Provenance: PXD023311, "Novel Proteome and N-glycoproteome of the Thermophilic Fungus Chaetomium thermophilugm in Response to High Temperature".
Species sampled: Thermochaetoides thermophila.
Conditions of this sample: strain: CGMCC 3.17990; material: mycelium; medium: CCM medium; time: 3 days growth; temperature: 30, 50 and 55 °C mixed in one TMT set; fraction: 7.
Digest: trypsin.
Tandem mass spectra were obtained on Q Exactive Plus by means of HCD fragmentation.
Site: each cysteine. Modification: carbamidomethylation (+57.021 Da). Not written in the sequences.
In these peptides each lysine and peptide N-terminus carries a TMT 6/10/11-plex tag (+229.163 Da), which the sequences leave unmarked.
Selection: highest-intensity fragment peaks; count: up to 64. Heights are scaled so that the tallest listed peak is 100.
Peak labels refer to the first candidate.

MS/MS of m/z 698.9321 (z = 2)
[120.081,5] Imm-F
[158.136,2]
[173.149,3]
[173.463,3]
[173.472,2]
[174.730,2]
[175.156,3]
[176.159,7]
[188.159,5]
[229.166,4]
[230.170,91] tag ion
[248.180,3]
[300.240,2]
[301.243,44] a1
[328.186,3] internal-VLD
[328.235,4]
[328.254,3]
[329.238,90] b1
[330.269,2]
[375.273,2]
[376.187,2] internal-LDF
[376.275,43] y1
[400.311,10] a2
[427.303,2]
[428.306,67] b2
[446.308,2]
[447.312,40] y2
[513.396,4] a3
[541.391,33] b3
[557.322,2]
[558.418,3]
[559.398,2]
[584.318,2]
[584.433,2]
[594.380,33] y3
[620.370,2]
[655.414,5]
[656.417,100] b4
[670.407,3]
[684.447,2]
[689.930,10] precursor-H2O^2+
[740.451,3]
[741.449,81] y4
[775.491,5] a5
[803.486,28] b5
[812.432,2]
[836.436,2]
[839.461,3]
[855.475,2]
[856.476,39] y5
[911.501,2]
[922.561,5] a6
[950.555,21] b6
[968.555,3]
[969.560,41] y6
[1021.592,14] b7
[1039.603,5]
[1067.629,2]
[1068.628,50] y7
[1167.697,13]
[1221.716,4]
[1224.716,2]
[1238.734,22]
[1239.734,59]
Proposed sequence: VVLDFFAK
Est. probability: 99%
Modified residues: only the fixed ones
Formula: C63[13C]8H111N11[15N]2O15
Calculated monoisotopic mass: 1395.8532 Da
Intensity explained: 82%
Neutral mass: 1395.850 Da